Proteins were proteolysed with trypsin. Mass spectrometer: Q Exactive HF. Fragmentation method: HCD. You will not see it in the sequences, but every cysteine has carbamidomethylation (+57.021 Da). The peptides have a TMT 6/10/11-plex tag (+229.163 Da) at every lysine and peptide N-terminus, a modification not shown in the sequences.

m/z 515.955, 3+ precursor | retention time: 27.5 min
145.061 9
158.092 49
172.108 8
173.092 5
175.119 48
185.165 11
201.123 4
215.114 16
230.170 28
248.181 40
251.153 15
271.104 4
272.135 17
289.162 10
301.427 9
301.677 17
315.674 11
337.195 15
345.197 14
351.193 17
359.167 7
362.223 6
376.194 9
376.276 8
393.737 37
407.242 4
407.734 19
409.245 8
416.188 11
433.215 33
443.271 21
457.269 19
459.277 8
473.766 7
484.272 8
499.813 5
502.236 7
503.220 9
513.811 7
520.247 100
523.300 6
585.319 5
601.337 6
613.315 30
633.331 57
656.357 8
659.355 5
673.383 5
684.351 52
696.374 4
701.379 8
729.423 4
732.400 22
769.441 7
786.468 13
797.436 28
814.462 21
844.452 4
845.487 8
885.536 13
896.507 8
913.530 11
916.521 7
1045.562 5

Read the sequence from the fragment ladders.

From precursor m/z 515.955 and charge 3+, the neutral mass comes to 1544.843 Da.

The y-ion series, read from the C-terminus, with a start of 19.018 (water plus a proton):
y1 175.119: +156.101 = R
y? 289.162: +114.043 = a gap consistent with N, or G + G
y? 376.194: +87.032 = S
y? 433.215: +57.021 = G
y? 520.247: +87.032 = S
y? 633.331: +113.084 = L/I
y? 732.400: +99.069 = V
y? 845.487: +113.087 = L/I
y? 916.521: +71.034 = A
y? 1045.562: +129.041 = E
What is left from the last y ion to MH+: 500.29 = a gap consistent with D + R, after taking off the terminal +229.16

Beginning at a proton (1.007), read the b ions from the N-terminus:
b1 345.197: +344.190 = D with the terminal +229.16
b? 701.379: +356.182 = an unassigned stretch
b? 814.462: +113.083 = L/I
b? 913.530: +99.068 = V

b 345.197 plus y 1045.562 differs from the neutral mass plus two protons by 156.10 = R

What the steps support is DREALVLSGS[114.043 Da]R; they leave the rest open. L is written for L/I.

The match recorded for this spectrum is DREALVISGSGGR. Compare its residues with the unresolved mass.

GG accounts for the 114.043 gap (calc. 114.043).
Its calculated mass is 1544.847 Da, and the precursor gives 1544.843.

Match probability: 99%
Fragment matches: y1 +R at 175.119; y3 +GG at 289.162; y4 +S at 376.194; y5 +G at 433.215; y6 +S at 520.247; y7 +I at 633.331; y8 +V at 732.400; y9 +L at 845.487; y10 +A at 916.521; y11 +E at 1045.562; y12²⁺ +R at 601.337; b1 +D at 345.197; b2²⁺ +R at 251.153; b3²⁺ +E at 315.674; b4 +A at 701.379; b4²⁺ at 351.193; b5 +L at 814.462; b5²⁺ at 407.734; b6 +V at 913.530; b6²⁺ at 457.269; b7²⁺ +I at 513.811; y1-NH3 at 158.092; y2-NH3 at 215.114; y3-NH3 at 272.135; y4-NH3 at 359.167; y5-NH3 at 416.188; y6-H2O at 502.236; y6-NH3 at 503.220; b2-NH3 at 484.272; b3-NH3 at 613.315; b4-NH3 at 684.351; b5-NH3 at 797.436; b6-NH3 at 896.507; a4 at 673.383; a5 at 786.468; a6 at 885.536; internal-SG at 145.061; internal-IS at 201.123; cleaved tag at 230.170